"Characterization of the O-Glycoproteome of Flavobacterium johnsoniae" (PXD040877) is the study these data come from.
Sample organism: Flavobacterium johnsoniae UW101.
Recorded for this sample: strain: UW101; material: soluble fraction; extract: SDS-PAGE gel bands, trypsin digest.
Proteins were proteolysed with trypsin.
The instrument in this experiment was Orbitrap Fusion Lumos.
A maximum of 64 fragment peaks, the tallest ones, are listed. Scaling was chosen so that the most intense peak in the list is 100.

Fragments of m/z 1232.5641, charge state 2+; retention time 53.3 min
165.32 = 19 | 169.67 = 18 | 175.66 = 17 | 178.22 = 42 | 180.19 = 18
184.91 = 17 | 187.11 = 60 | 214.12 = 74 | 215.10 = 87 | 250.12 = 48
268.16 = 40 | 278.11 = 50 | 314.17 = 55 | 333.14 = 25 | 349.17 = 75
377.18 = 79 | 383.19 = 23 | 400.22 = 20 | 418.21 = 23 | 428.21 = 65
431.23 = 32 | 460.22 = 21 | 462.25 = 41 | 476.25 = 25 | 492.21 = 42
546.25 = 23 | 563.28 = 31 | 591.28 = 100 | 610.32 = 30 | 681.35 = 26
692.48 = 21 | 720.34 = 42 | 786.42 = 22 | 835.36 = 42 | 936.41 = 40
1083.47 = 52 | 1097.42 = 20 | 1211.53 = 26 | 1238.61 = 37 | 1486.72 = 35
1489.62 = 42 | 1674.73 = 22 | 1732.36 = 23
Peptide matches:
1. DVVNYVTAIYDQFTDEEISDK (0.99)
Monoisotopic mass: 2463.1329 Da
Matched intensity: 66%
Cleavages seen: 12 of 20
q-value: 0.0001
Organism: Flavobacterium johnsoniae
Observed mass: 2463.114 Da
Fragment matches: 349.17 [y3], 462.25 [y4], 720.34 [y6], 835.36 [y7], 936.41 [y8], 1083.47 [y9], 1211.53 [y10], 1489.62 [y12], 215.10 [b2], 314.17 [b3], 428.21 [b4], 591.28 [b5], 187.11 [a2], 400.22 [a4], 563.28 [a5], 214.12 [int(VN)], 250.12 [int(NY-CO)], 278.11 [int(NY)], 377.18 [int(VNY)], 476.25 [int(VVNY)], 492.21 [int(DQFT)]